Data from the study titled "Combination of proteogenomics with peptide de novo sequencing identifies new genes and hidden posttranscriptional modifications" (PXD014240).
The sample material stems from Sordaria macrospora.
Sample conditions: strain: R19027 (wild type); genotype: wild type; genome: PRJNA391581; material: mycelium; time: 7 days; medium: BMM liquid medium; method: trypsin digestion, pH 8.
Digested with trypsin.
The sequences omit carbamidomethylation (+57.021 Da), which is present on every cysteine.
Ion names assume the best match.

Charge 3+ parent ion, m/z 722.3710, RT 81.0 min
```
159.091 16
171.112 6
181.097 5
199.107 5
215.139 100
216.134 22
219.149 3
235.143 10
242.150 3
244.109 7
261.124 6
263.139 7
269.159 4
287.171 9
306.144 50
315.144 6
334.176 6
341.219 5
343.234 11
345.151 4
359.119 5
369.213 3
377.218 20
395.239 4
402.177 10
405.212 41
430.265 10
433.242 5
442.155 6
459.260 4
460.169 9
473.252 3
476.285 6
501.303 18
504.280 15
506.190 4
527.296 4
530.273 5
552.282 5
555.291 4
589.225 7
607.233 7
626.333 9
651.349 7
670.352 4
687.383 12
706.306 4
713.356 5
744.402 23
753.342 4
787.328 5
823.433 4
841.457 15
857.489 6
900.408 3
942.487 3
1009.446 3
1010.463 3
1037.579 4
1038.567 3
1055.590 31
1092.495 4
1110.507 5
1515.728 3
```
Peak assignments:
  215.139 y2
  343.234 y3
  430.265 y4
  501.303 y5
  687.383 y6
  744.402 y7
  857.489 y8
  1055.590 y10
  306.144 b3
  405.212 b4
  504.280 b5
  651.349 b6
  1110.507 b11
  242.150 y5-18^2
  670.352 y6-17
  1037.579 y10-18
  1038.567 y10-17
  1092.495 b11-18
  377.218 a4
  476.285 a5
  171.112 LG internal
  181.097 TP-18 internal
  199.107 TP internal
  216.134 SK internal
  235.143 YV-28 internal
  244.109 GW internal
  263.139 YV internal
  269.159 ASK-18 internal
  287.171 ASK internal
  315.144 GWA internal
  334.176 AYV internal
  359.119 N(deam)GGE internal
  369.213 PTLG internal
  402.177 GWAS internal
  433.242 AYVV internal
  473.252 WASK internal
  555.291 PTLGW internal
  626.333 PTLGWA internal
  159.091 imm W
Hits:
  AAYVVFN(deam)GGETPTLGWASKPV: fairly high
Calculated mass: 2164.0841 Da
Matched intensity: 80%
Cleavages seen: 12 of 20
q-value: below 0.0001
Source protein: Putative aspartyl protease (etp, Q870M3)
Position in protein: 429-449
Taxon: Sordaria macrospora
Order not shown by the fragments: A1-Y3, N7-T11, P12-T13, P20-V21